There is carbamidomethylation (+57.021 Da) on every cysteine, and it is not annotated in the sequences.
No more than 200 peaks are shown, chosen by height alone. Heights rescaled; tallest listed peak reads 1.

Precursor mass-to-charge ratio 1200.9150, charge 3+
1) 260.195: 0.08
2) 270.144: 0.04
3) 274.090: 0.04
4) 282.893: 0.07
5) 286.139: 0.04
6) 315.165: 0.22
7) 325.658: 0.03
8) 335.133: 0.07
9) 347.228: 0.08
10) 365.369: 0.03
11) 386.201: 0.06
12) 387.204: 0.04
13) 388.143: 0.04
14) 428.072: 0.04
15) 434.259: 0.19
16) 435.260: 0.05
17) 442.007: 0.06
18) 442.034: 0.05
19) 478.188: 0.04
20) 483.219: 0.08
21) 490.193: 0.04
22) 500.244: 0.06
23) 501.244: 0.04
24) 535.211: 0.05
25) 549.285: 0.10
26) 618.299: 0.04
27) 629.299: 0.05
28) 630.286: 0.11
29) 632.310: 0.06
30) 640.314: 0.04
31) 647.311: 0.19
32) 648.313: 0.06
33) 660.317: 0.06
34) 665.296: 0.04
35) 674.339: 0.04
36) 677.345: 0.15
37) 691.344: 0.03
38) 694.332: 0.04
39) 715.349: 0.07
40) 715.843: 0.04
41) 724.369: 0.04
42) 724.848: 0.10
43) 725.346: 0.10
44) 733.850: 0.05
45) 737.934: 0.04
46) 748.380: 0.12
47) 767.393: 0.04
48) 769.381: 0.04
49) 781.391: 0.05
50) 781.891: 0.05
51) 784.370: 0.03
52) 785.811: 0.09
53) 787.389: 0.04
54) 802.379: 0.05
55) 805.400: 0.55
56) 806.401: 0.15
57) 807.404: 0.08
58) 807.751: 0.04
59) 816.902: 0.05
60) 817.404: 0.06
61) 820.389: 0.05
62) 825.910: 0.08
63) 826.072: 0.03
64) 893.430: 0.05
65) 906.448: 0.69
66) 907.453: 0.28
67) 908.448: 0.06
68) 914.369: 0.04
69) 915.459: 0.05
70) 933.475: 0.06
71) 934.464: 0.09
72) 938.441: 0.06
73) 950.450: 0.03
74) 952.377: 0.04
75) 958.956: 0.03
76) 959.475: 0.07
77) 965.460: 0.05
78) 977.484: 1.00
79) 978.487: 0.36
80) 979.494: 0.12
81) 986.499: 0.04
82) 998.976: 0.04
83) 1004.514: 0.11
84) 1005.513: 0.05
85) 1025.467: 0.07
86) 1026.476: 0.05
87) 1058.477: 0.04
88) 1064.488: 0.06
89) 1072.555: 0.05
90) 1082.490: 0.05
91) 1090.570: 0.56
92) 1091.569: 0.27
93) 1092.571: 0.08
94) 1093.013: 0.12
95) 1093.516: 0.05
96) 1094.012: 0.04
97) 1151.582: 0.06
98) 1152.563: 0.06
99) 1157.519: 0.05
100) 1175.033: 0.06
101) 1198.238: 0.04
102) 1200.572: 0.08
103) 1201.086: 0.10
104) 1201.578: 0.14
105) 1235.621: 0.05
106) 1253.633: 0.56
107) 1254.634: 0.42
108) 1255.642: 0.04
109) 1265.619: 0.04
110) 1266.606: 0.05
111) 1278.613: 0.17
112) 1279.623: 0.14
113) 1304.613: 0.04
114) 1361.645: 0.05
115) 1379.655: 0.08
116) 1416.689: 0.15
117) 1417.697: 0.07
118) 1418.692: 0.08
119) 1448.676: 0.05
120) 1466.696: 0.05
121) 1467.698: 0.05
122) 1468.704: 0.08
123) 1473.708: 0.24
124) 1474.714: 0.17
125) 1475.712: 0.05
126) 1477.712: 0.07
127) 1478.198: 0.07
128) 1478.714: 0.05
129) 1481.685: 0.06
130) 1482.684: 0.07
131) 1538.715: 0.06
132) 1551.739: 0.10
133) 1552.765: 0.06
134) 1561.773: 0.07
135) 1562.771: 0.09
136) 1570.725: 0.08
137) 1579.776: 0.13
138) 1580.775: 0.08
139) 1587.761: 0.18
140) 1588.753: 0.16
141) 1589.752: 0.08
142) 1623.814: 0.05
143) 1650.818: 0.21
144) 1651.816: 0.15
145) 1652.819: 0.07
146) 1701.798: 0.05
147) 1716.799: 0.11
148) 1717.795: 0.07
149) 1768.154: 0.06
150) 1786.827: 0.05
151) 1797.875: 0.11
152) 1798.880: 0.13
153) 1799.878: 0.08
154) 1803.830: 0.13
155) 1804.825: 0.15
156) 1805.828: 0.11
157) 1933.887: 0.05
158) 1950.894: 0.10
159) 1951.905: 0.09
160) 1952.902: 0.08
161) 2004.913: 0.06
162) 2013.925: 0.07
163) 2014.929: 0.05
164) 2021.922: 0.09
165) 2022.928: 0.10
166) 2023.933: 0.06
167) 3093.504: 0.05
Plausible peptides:
- TNVANFPGHSGPVTSIAFSENGYYLATGAQDSSLK 99%
Mods: none; Calculated monoisotopic mass: 3599.7169 Da; Intensity explained: 77%; Backbone bonds with an ion: 28 of 34; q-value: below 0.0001; Protein: Pre-mRNA-processing factor 19 (PRPF19, A0A671WYI7); Protein positions: 384-418; Neutral mass: 3599.723 Da; Residues whose order the peaks leave open: T1-V3, P7-H9, P12-V13, L34-K35
Fragment matches:
260.20  y2
347.23  y3
434.26  y4
549.29  y5
677.35  y6
748.38  y7
805.40  y8
906.45  y9
977.48  y10
1090.57  y11
1253.63  y12
1416.69  y13
1473.71  y14
1587.76  y15
1716.80  y16
1803.83  y17
1950.89  y18
2021.92  y19
1477.71  y29++
315.17  b3
386.20  b4
500.24  b5
647.31  b6
938.44  b9
1025.47  b10
1082.49  b11
1278.61  b13
1379.66  b14
1466.70  b15
733.85  b15++
1579.78  b16
1650.82  b17
825.91  b17++
1797.88  b18
1093.01  b22++
660.32  y6-NH3
787.39  y8-H2O
959.48  y10-H2O
1072.56  y11-H2O
1235.62  y12-H2O
1570.73  y15-NH3
1933.89  y18-NH3
2004.91  y19-NH3
1468.70  y29-H2O++
483.22  b5-NH3
629.30  b6-H2O
630.29  b6-NH3
1361.65  b14-H2O
1448.68  b15-H2O
724.85  b15-H2O++
1561.77  b16-H2O
781.39  b16-H2O++
816.90  b17-H2O++
817.40  b17-NH3++
998.98  b20-NH3++
335.13  int NGY
388.14  int SENG
478.19  int FSEN
387.20  b4 isotope
435.26  y4 isotope
501.24  b5 isotope
648.31  b6 isotope
725.35  b15-H2O++ isotope
781.89  b16-H2O++ isotope
806.40  y8 isotope
807.40  y8 2nd isotope
907.45  y9 isotope
978.49  y10 isotope
979.49  y10 2nd isotope
1026.48  b10 isotope
1091.57  y11 isotope
1092.57  y11 2nd isotope
1093.52  b22++ isotope
1094.01  b22++ 2nd isotope
1254.63  y12 isotope
1255.64  y12 2nd isotope
1279.62  b13 isotope
1417.70  y13 isotope
1418.69  y13 2nd isotope
1467.70  b15 isotope
1474.71  y14 isotope
1475.71  y14 2nd isotope
1562.77  b16-H2O isotope
1580.78  b16 isotope
1588.75  y15 isotope
1589.75  y15 2nd isotope
1651.82  b17 isotope
1652.82  b17 2nd isotope
1717.80  y16 isotope
1798.88  b18 isotope
1799.88  b18 2nd isotope
1804.83  y17 isotope
1805.83  y17 2nd isotope
1951.91  y18 isotope
1952.90  y18 2nd isotope
2022.93  y19 isotope
2023.93  y19 2nd isotope

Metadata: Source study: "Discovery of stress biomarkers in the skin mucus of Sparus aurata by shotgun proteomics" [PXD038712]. The sample was obtained from Sparus aurata. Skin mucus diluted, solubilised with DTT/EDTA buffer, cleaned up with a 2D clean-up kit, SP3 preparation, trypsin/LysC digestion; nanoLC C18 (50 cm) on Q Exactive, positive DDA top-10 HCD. Recorded for this sample: material: skin mucus; treatment: hypoxia. Digestion protease: trypsin. The spectra were recorded on Q Exactive.